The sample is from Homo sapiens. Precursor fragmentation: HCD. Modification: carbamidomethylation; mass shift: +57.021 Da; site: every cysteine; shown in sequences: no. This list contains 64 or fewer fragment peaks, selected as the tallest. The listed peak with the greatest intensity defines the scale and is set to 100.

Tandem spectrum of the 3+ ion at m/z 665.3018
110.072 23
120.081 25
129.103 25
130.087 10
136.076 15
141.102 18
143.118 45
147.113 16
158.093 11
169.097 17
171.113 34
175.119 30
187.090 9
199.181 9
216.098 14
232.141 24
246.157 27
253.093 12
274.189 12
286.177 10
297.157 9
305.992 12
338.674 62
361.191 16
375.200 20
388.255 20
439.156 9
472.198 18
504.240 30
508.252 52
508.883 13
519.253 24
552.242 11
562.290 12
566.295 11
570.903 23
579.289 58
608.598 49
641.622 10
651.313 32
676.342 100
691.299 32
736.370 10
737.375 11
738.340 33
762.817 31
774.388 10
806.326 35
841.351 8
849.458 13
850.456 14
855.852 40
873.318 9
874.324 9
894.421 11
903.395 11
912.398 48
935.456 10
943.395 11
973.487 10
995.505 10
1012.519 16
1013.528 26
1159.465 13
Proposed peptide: AVLGEHDLSEHDGDEQSR
Posterior probability: 99%
PTMs: none
Calculated mass: 1992.8773 Da
Precursor mass error: +3.1 ppm
Explained intensity: 36%
Backbone bonds with an ion: 10 of 17
From protein: Coagulation factor VII (F7, P08709)
Residues: 266-283
Protein's organism: Homo sapiens
Order not fixed by the main ion series: G4-E5, H6-L8, S9-E10, G13-D14, E15-S17
Fragment annotation:
110.072 23 immonium H
120.081 25 unassigned
129.103 25 unassigned
130.087 10 unassigned
136.076 15 unassigned
141.102 18 unassigned
143.118 45 a2
147.113 16 unassigned
158.093 11 y1-NH3
169.097 17 unassigned
171.113 34 b2
175.119 30 y1
187.090 9 unassigned
199.181 9 unassigned
216.098 14 unassigned
232.141 24 unassigned
246.157 27 unassigned
253.093 12 unassigned
274.189 12 unassigned
286.177 10 unassigned
297.157 9 unassigned
305.992 12 unassigned
338.674 62 unassigned
361.191 16 unassigned
375.200 20 unassigned
388.255 20 unassigned
439.156 9 int(GEHD)
472.198 18 y8++
504.240 30 unassigned
508.252 52 unassigned
508.883 13 unassigned
519.253 24 y4
552.242 11 unassigned
562.290 12 unassigned
566.295 11 unassigned
570.903 23 y15+++
579.289 58 unassigned
608.598 49 y16+++
641.622 10 y17+++
651.313 32 unassigned
676.342 100 unassigned
691.299 32 y6
736.370 10 unassigned
737.375 11 unassigned
738.340 33 unassigned
762.817 31 y13++
774.388 10 unassigned
806.326 35 y7
841.351 8 unassigned
849.458 13 unassigned
850.456 14 unassigned
855.852 40 y15++
873.318 9 unassigned
874.324 9 unassigned
894.421 11 unassigned
903.395 11 y16-H2O++
912.398 48 y16++
935.456 10 unassigned
943.395 11 y8
973.487 10 unassigned
995.505 10 unassigned
1012.519 16 unassigned
1013.528 26 unassigned
1159.465 13 y10